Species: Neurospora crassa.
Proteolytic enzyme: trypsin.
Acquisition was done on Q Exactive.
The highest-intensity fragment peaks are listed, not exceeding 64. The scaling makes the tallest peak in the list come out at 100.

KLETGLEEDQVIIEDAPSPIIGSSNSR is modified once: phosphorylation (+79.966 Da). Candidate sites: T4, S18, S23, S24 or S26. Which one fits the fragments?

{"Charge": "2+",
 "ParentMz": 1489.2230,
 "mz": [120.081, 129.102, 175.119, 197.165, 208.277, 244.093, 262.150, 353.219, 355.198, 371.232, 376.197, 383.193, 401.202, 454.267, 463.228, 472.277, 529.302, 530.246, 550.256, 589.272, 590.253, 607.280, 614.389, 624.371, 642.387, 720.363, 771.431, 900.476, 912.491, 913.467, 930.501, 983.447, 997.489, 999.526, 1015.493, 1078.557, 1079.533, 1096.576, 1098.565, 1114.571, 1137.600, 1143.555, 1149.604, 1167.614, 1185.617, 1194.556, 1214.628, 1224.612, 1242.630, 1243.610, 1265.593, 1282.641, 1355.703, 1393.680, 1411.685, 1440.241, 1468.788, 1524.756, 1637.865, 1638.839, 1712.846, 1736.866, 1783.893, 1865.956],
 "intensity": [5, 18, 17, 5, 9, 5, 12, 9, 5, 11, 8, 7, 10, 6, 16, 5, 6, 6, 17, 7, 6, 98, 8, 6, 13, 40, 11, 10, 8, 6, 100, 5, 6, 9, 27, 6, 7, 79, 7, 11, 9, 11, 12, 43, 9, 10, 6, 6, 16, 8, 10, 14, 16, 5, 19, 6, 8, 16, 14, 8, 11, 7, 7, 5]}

y6 at 607.280, y7 at 720.363 and y9 at 930.501: consistent with S18, not with S23. The observation of y6 at 607.280, y7 at 720.363 and y9 at 930.501 is consistent with S18 and inconsistent with S24. Judged by y6 at 607.280, y7 at 720.363 and y9 at 930.501, the fit is to S18 and not to S26. The site of modification is S18; the peptide is KLETGLEEDQVIIEDAPS[Phospho]PIIGSSNSR.

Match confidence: 99%
Ion assignments: y1 = 175.119; y2 = 262.150; y3 = 376.197; y4 = 463.228; y5 = 550.256; y6 = 607.280; y7 = 720.363; y9 = 930.501; y11 = 1194.556; y12 = 1265.593; b3 = 371.232; b4 = 472.277; b5 = 529.302; b6 = 642.387; b7 = 771.431; b8 = 900.476; b9 = 1015.493; b10 = 1143.555; b11 = 1242.630; b12 = 1355.703; b13 = 1468.788; b15 = 1712.846; b16 = 1783.893; y6-H2O = 589.272; y6-NH3 = 590.253; y9-H2O = 912.491; y9-NH3 = 913.467; y10-H3PO4 = 999.526; y11-H3PO4 = 1096.576; y12-H3PO4 = 1167.614; y13-H3PO4 = 1282.641; y14-H3PO4 = 1411.685; y15-H3PO4 = 1524.756; y16-H3PO4 = 1637.865; b3-H2O = 353.219; b4-H2O = 454.267; b6-H2O = 624.371; b9-H2O = 997.489; b11-H2O = 1224.612; b26-NH3++ = 1393.680; a6 = 614.389; a11 = 1214.628; precursor-H3PO4++ = 1440.241; internal-DQ = 244.093; internal-LETG = 401.202